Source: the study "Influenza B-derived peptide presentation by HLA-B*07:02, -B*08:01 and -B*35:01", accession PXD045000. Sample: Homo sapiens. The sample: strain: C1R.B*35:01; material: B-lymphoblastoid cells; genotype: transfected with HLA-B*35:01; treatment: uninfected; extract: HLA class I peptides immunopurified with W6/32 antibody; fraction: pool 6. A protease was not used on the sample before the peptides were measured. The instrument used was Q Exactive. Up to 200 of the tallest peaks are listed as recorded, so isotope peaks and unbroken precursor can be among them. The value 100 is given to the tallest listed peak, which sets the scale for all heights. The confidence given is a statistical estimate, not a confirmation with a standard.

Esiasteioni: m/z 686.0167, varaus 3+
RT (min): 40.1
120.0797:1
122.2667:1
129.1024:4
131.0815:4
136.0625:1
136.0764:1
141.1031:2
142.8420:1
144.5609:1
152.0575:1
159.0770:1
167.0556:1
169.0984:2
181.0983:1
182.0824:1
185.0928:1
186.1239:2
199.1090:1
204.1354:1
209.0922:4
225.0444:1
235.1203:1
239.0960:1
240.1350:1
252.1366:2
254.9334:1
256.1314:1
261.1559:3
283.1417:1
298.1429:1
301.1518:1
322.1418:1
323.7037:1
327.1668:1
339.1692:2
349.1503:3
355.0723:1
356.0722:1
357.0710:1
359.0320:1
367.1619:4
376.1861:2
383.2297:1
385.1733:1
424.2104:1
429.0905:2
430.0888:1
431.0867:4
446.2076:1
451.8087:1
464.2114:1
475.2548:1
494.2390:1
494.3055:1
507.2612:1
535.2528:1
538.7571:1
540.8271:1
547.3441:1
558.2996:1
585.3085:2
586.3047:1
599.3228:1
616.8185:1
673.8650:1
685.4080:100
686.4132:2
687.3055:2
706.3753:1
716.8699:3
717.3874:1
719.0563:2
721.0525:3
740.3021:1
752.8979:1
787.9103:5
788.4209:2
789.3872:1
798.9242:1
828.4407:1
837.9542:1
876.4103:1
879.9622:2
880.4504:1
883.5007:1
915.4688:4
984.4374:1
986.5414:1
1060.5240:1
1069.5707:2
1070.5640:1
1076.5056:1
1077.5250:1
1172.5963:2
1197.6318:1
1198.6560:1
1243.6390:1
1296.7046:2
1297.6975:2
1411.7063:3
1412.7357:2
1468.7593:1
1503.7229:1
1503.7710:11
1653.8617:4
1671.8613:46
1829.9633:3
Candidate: EPASPAASISRLSGEQVDGKG
Certainty: 99%
Lower-ranked matches: none
Elemental formula: C85H142N26O33; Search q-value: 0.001; Source protein: Frizzled-6 (FZD6, O60353); Location: 617-637; Measured neutral mass: 2055.028 Da; Residues whose order the peaks leave open: E1-P2, S8-I9, S10-L12, G14-Q16, K20-G21
Fragment ions:
  204.1354 y2
  261.1559 y3
  131.0815 y3 2+
  376.1861 y4
  475.2548 y5
  789.3872 y8
  876.4103 y9
  616.8185 y12 2+
  716.8699 y14 2+
  1503.7710 y15
  787.9103 y16 2+
  1671.8613 y17
  879.9622 y18 2+
  1829.9633 y19
  915.4688 y19 2+
  298.1429 b3
  385.1733 b4
  186.1239 y2-H2O
  585.3085 y6-H2O
  1653.8617 y17-H2O
  209.0922 b2-H2O
  367.1619 b4-H2O
  464.2114 b5-H2O
  535.2528 b6-H2O
  199.1090 a2
  141.1031 int PA-CO
  159.0770 int AS
  169.0984 int PA
  185.0928 int SP
  240.1350 int PAA
  256.1314 int PAS
  301.1518 int DGK
  327.1668 int ASPA